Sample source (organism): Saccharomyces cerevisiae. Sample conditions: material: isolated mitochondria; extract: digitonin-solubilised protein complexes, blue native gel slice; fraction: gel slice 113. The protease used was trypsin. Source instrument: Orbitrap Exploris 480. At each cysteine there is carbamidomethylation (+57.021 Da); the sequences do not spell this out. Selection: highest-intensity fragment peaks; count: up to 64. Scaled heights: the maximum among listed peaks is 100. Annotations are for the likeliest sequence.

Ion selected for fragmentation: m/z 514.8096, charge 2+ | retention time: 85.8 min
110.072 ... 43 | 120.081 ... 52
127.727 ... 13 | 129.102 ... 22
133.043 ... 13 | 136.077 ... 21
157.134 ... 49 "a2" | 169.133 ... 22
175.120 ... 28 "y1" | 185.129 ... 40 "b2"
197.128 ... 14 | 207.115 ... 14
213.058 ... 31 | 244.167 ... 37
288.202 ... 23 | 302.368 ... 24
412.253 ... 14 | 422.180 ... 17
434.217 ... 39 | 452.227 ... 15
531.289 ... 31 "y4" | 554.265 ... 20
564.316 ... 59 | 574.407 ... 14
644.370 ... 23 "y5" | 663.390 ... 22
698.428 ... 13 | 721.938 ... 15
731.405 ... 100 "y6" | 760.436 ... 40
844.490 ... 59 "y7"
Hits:
#1 ALISLLNER (confidence 99%)
Monoisotopic mass: 1027.6026 Da; Matched intensity: 36%; Backbone bonds with an ion: 5 of 8; Protein: MIOREX complex component 10 (MRX10, Q05648); Location: 362-370; Precursor neutral mass: 1027.605 Da